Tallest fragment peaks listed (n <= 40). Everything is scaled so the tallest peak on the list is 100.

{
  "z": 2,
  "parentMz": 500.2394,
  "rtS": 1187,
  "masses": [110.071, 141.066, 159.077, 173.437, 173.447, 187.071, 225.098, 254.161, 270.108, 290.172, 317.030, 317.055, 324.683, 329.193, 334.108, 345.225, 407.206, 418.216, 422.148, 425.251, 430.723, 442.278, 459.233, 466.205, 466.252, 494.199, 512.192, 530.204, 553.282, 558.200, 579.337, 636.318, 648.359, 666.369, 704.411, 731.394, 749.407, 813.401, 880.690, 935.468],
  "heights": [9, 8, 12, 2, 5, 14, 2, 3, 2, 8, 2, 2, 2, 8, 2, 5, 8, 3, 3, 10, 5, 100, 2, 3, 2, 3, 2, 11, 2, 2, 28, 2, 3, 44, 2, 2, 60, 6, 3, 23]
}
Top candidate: GEM[Oxidation]SHPRGI
Assignment confidence: 99%
Chemical formula: C40H66N14O14S
Calculated monoisotopic mass: 998.4604 Da
Mass error: +3.9 ppm
Bonds covered: 5 of 8
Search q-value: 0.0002
Taxon: Homo sapiens
Precursor neutral mass: 998.464 Da
Matched peaks:
442.278 y4
749.407 y7-CH4SO
666.369 y6
579.337 y5
187.071 b2
159.077 a2
530.204 a5
425.251 y4-NH3
110.071 imm H
407.206 y7++
290.172 y5++
813.401 y7
345.225 y3
494.199 b5-CH4SO
254.161 internal-PR
648.359 y6-H2O
324.683 y6-H2O++
225.098 internal-SH
270.108 b3-CH4SO
334.108 b3
558.200 b5

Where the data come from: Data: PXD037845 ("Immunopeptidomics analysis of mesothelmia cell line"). The analysed material came from Homo sapiens. No protease was added before measurement. Data acquired on Orbitrap Fusion.